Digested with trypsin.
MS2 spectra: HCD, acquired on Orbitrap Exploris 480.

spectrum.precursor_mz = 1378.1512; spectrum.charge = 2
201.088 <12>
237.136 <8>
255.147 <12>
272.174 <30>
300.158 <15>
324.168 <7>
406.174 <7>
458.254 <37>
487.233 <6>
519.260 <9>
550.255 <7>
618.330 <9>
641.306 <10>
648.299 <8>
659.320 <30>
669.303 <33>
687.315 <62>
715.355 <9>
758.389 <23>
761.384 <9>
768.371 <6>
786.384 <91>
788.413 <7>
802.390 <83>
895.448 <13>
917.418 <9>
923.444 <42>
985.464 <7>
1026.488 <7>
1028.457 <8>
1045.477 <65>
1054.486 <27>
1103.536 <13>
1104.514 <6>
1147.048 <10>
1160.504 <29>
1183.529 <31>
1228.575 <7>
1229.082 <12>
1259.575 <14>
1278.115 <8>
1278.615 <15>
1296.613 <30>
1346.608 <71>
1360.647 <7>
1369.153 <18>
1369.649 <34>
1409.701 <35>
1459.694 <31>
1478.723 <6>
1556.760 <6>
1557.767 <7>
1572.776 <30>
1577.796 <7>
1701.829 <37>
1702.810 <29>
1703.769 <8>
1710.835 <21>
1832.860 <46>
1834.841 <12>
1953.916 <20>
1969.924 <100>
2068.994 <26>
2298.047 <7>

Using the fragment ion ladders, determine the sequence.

The precursor at m/z 1378.1512 with charge 2+ has a neutral mass of 2754.288 Da.

Series: y; read from: C-terminus; start: water plus a proton (19.018):
y2 272.174: +253.156 = possibly P + R (order not shown)
y3 458.254: +186.080 = W
y(n) 715.355: +257.101 = possibly A + W, or C(+57.02) + P, or E + Q (order not shown)
y(n) 802.390: +87.035 = S
y(n) 917.418: +115.028 = D
y(n) 1045.477: +128.059 = Q
y(n) 1160.504: +115.027 = D
y(n) 1259.575: +99.071 = V
y(n) 1346.608: +87.033 = S
y(n) 1459.694: +113.086 = L/I
y(n) 1572.776: +113.082 = L/I
y(n) 1701.829: +129.053 = E
y(n) 1832.860: +131.031 = M
y(n) 1969.924: +137.064 = H
y(n) 2068.994: +99.070 = V
From the last y ion to the whole peptide (MH+): 686.30 = a stretch of undetermined residues

Here is the b series, read from the N-terminus and starting from a proton (1.007):
b2 201.088: +200.081 = possibly A + E (order not shown)
b3 300.158: +99.070 = V
b5 550.255: +250.097 = possibly S + Y (order not shown)
b6 687.315: +137.060 = H
b7 786.384: +99.069 = V
b8 923.444: +137.060 = H
b9 1054.486: +131.042 = M
b10 1183.529: +129.043 = E
b11 1296.613: +113.084 = L/I
b12 1409.701: +113.088 = L/I
b(n) 1710.835: +301.134 = a stretch of undetermined residues
b(n) 1953.916: +243.081 = possibly D + Q, or E + N, or G + W (order not shown)
b(n) 2298.047: +344.131 = a stretch of undetermined residues
Subtracting water and the last b ion from MH+: 439.24 = a stretch of undetermined residues

Result: [200.081]V[250.097]HVHMELLSVDQDS[257.101]W[253.156], incomplete where a mass is shown. Any L could be I.

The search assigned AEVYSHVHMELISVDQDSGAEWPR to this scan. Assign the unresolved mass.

Gap 200.081 -> AE (200.080)
Gap 250.097 -> YS (250.095)
Gap 257.101 -> GAE (257.101)
Gap 253.156 -> PR (253.154)
The peptide's calculated mass is 2754.271 Da.

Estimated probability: 99%
Fragment ions: 272.174: y2 +PR, 458.254: y3 +W, 715.355: y6 +GAE, 802.390: y7 +S, 917.418: y8 +D, 1045.477: y9 +Q, 1160.504: y10 +D, 1259.575: y11 +V, 1346.608: y12 +S, 1459.694: y13 +I, 1572.776: y14 +L, 1701.829: y15 +E, 1832.860: y16 +M, 1969.924: y17 +H, 985.464: y17++, 2068.994: y18 +V, 1103.536: y19++ +H, 1147.048: y20++ +S, 1228.575: y21++ +Y, 1278.115: y22++ +V, 201.088: b2 +AE, 300.158: b3 +V, 550.255: b5 +YS, 687.315: b6 +H, 786.384: b7 +V, 923.444: b8 +H, 1054.486: b9 +M, 1183.529: b10 +E, 1296.613: b11 +L, 1409.701: b12 +I, 1710.835: b15 +SVD, 1953.916: b17 +QD, 2298.047: b21, 255.147: y2-NH3, 641.306: y5-NH3, 1028.457: y9-NH3, 1026.488: y18-NH3++, 669.303: b6-H2O, 768.371: b7-H2O, 1278.615: b11-H2O, 1478.723: b13-H2O, 1577.796: b14-H2O, 659.320: a6, 758.389: a7, 895.448: a8, 1369.153: parent-H2O++, 1369.649: parent-NH3++, 237.136: int HV, 324.168: int SHV, 487.233: int VYSH, 1229.082: y21++ isotope